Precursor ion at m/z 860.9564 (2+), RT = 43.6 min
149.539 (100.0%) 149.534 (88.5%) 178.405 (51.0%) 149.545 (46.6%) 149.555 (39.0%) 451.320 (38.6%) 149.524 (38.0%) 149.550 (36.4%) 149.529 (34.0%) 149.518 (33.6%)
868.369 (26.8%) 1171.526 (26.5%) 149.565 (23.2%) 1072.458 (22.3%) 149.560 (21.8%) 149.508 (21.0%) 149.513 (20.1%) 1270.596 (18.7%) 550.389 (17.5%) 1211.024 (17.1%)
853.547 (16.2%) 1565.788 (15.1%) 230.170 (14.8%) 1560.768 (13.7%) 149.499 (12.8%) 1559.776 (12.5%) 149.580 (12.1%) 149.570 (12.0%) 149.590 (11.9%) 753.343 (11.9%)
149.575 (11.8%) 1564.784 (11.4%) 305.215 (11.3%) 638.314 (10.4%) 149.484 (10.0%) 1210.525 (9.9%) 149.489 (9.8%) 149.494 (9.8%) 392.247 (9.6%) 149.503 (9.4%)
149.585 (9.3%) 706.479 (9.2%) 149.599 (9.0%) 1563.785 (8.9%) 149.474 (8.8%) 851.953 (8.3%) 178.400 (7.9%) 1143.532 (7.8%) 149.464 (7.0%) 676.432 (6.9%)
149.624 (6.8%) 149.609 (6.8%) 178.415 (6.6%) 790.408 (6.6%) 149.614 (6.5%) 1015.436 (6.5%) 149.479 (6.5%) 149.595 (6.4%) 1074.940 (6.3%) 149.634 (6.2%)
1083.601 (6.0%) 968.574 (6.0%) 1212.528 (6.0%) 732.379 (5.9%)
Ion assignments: y1 451.32 | b5 868.37 | b8 1171.53 | b7 1072.46 | b9 1270.60 | y2 550.39 | y5 853.55 | b4 753.34 | cleaved tag 305.22 | b3 638.31 | b1 392.25 | y4 706.48 | precursor-H2O++ 851.95 | a8 1143.53 | b6 1015.44 | y7 1083.60 | y6 968.57
Likeliest peptide: [TMTpro]-SMDDDFGVVK[TMTpro]
Reliability: 99%
Matched intensity: 22%; Cleavages seen: 8 of 9; From protein: Segment polarity protein dishevelled homolog DVL-3 (DVL3, Q92997); Protein positions: 48-57; Protein's organism: Homo sapiens; Order not fixed by the main ion series: M2-D3

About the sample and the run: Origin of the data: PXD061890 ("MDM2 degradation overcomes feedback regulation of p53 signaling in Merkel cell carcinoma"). Organism(s): Homo sapiens. Digestion: trypsin. Mass spectrometer: Orbitrap Fusion Lumos. Fragmentation method: HCD.